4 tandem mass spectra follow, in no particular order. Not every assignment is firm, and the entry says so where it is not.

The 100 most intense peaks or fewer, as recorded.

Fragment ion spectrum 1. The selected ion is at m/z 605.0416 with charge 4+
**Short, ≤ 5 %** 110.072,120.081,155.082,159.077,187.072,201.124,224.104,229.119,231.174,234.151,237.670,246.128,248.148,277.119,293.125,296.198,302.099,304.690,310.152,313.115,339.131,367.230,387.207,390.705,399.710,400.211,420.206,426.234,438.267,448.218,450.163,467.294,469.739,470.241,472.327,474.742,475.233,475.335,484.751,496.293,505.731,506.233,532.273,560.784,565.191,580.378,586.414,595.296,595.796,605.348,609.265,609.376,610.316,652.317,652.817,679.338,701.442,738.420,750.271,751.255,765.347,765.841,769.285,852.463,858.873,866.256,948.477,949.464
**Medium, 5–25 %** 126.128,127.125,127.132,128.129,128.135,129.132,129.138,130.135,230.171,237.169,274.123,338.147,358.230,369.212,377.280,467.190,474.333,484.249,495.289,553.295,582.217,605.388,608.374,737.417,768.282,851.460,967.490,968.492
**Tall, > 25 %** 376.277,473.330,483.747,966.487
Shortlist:
* (tmt)-QHLENDPGS(ph)NEDADIPK(tmt) 0.99
Ion assignments: 473.330 y2, 966.487 b6, 483.747 b6^2, 376.277 y1, 237.169 y2^2, 495.289 b2, 474.333 y2 iso1, 230.171 whole tag, 967.490 b6 iso1, 128.135 tag reporter, 128.129 tag reporter, 484.249 b6^2 iso1, 130.135 tag reporter, 129.138 tag reporter, 608.374 b3, 358.230 b1, 127.132 tag reporter, 129.132 tag reporter, 851.460 b5, 737.417 b4, 127.125 tag reporter, 369.212 b4^2, 126.128 tag reporter, 377.280 y1 iso1, 968.492 b6 iso2, 949.464 b6-NH3, 475.233 b6-NH3^2, 496.293 b2 iso1, 948.477 b6-H2O, 201.124 int(DI-CO), 484.751 b6^2 iso2, 187.072 int(DA), 467.294 a2, 110.072 H immonium, 652.317 b10-H3PO4^2, 248.148 b2^2, 229.119 int(DI), 237.670 y2^2 iso1, 304.690 b3^2, 474.742 b6-H2O^2, 426.234 b5^2, 586.414 y3, 159.077 int(DA-CO), 475.335 y2 iso2, 609.376 b3 iso1, 852.463 b5 iso1, 595.296 b9-H3PO4^2, 302.099 int(DAD), 701.442 y4, 532.273 b7^2, 580.378 a3, 652.817 b10-H3PO4^2 iso1, 560.784 b8^2, 738.420 b4 iso1, 231.174 whole tag iso1, 155.082 int(PG), 595.796 b9-H3PO4^2 iso1

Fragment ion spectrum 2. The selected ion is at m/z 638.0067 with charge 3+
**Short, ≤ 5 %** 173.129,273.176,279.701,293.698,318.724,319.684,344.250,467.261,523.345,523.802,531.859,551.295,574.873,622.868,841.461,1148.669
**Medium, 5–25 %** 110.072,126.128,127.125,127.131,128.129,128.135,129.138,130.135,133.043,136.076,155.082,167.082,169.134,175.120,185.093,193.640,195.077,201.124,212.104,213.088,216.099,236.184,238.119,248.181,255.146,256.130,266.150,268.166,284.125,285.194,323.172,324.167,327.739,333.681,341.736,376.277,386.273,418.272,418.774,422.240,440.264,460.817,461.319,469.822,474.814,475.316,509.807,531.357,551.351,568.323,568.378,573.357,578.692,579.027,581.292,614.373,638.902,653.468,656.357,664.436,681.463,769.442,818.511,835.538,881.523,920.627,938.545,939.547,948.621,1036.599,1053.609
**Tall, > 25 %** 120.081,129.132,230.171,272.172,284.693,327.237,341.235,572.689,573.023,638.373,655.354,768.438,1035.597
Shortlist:
* (tmt)-RLS(ph)LPGLLSQVS(ph)PR 0.99
Ion assignments: 284.693 b3-H3PO4^2, 272.172 y2, 655.354 y6-H3PO4, 1035.597 y10-H3PO4, 230.171 whole tag, 341.235 b4-H3PO4^2, 129.132 tag reporter, 768.438 y7-H3PO4, 128.135 tag reporter, 1036.599 y10-H3PO4 iso1, 130.135 tag reporter, 285.194 b3-H3PO4^2 iso1, 126.128 tag reporter, 128.129 tag reporter, 193.640 b1^2, 418.272 b6-H3PO4^2, 127.131 tag reporter, 938.545 y9-H3PO4, 175.120 y1, 129.138 tag reporter, 474.814 b7-H3PO4^2, 127.125 tag reporter, 440.264 y4-H3PO4, 656.357 y6-H3PO4 iso1, 681.463 b4-H3PO4, 155.082 int(PG), 568.378 b3-H3PO4, 268.166 int(LPG), 386.273 b1, 531.357 b8-H3PO4^2, 769.442 y7-H3PO4 iso1, 835.538 b6-H3PO4, 948.621 b7-H3PO4, 568.323 y5-H3PO4, 939.547 y9-H3PO4 iso1, 341.736 b4-H3PO4^2 iso1, 418.774 b6-H3PO4^2 iso1, 333.681 b3^2, 255.146 y2-NH3, 201.124 int(LS), 881.523 y8-H3PO4, 475.316 b7-H3PO4^2 iso1, 216.099 int(SQ), 273.176 y2 iso1, 574.873 b9-H3PO4^2, 531.859 b8-H3PO4^2 iso1, 467.261 b6^2, 173.129 int(LS-CO), 523.802 b7^2

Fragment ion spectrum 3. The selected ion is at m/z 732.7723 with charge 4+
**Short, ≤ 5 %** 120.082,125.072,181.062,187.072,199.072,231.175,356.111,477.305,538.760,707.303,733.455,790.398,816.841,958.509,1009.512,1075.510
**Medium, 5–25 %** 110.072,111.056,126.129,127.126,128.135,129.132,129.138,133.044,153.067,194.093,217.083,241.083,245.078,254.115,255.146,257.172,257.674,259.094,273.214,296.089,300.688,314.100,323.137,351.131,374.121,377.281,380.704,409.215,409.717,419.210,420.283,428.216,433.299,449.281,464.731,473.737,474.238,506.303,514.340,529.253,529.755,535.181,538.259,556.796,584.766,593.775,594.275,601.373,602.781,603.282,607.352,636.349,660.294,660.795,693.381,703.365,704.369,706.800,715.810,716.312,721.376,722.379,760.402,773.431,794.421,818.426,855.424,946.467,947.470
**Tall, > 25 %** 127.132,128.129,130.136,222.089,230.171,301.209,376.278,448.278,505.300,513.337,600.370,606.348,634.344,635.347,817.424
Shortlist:
* (tmt)-AFGESS(ph)T(ph)ES(ph)DEDEEEGC(cam)SHK(tmt) 0.90
* (tmt)-AFGES(ph)ST(ph)ES(ph)DEDEEEGC(cam)SHK(tmt) 0.05
Ion assignments under the best match: 634.344 b4, 376.278 y1, 505.300 b3, 230.171 whole tag, 606.348 a4, 513.337 y2, 600.370 y3, 635.347 b4 iso1, 448.278 b2, 301.209 b1, 817.424 y5, 128.129 tag reporter, 130.136 tag reporter, 127.132 tag reporter, 409.215 y5^2, 128.135 tag reporter, 129.138 tag reporter, 257.172 y2^2, 110.072 H immonium, 129.132 tag reporter, 607.352 a4 iso1, 506.303 b3 iso1, 126.129 tag reporter, 127.126 tag reporter, 245.078 int(DE), 703.365 b5-H2O, 721.376 b5, 946.467 y6, 377.281 y1 iso1, 473.737 y6^2, 818.426 y5 iso1, 660.294 y9^2, 273.214 a1, 601.373 y3 iso1, 300.688 y3^2, 593.775 y8-H2O^2, 760.402 y4, 514.340 y2 iso1, 464.731 y6-H2O^2, 241.083 int(EE-H2O), 409.717 y5^2 iso1, 538.259 y7^2, 529.253 y7-H2O^2, 660.795 y9^2 iso1, 420.283 a2, 602.781 y8^2, 449.281 b2 iso1, 259.094 int(EE), 380.704 y4^2, 715.810 y10-H2O^2, 594.275 y8-H2O^2 iso1, 636.349 b4 iso2, 133.044 C(cam) immonium, 217.083 int(ES), 947.470 y6 iso1, 603.282 y8^2 iso1, 474.238 y6^2 iso1, 374.121 int(EDE), 693.381 a5, 716.312 y10-H2O^2 iso1, 704.369 b5-H2O iso1, 529.755 y7-H2O^2 iso1, 722.379 b5 iso1, 257.674 y2^2 iso1, 816.841 y12-H3PO4^2, 120.082 F immonium, 187.072 int(GE), 1075.510 y7, 477.305 a3, 356.111 int(EDE-H2O), 538.760 y7^2 iso1, 790.398 b6-H3PO4, 231.175 whole tag iso1, 199.072 int(ES-H2O)

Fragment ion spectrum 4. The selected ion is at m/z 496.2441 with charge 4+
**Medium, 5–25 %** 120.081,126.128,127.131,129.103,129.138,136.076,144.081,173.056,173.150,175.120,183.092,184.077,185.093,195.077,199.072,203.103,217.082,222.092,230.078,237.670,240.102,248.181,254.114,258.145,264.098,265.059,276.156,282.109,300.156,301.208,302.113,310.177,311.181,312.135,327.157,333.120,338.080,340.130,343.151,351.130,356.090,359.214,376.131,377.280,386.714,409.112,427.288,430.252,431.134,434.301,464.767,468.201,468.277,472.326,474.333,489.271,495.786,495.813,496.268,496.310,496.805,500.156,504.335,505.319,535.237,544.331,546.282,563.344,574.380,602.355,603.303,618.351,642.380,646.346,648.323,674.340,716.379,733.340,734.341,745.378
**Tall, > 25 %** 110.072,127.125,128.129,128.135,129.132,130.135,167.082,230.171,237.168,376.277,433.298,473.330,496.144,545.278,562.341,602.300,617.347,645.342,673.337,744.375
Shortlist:
* (tmt)-AEDGAAPS(ph)PSSETPK(tmt) 0.75
* (tmt)-AEDGAAPSPS(ph)SETPK(tmt) 0.20
* (tmt)-AEDGAAPSPSS(ph)ETPK(tmt) 0.05
Ion assignments under the best match: 473.330 y2, 376.277 y1, 673.337 b5, 230.171 whole tag, 128.129 tag reporter, 602.300 b4, 744.375 b6, 237.168 y2^2, 130.135 tag reporter, 129.132 tag reporter, 128.135 tag reporter, 645.342 a5, 127.125 tag reporter, 545.278 b3, 129.138 tag reporter, 674.340 b5 iso1, 126.128 tag reporter, 127.131 tag reporter, 474.333 y2 iso1, 745.378 b6 iso1, 603.303 b4 iso1, 377.280 y1 iso1, 646.346 a5 iso1, 237.670 y2^2 iso1, 716.379 a6, 430.252 b2, 301.208 b1, 546.282 b3 iso1, 574.380 y3

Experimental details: The sample analysed here came from Mus musculus.